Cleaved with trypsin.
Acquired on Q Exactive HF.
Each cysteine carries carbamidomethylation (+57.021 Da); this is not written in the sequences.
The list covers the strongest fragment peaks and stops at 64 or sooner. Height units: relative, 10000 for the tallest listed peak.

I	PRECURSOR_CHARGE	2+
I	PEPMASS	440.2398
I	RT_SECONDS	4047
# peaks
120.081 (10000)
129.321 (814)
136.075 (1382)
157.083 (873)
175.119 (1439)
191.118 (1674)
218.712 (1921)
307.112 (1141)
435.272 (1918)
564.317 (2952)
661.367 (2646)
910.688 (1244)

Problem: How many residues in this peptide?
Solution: Residues: 7.

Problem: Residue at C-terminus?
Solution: Arginine, written R.

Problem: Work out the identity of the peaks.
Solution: 175.119 = y1 +R | 435.272 = y3 +LF | 564.317 = y4 +E | 661.367 = y5 +P | 191.118 = a2 | 120.081 = immonium F

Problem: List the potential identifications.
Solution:
1) FAPELFR - 98%

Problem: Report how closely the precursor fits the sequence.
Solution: The theoretical m/z is 440.2398, which gives an error of 0.0 ppm.

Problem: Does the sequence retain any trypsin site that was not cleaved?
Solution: None.

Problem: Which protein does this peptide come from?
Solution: Peptide chain release factor 3 (prfC, B4EWB0, Proteus mirabilis), residues 393 to 399.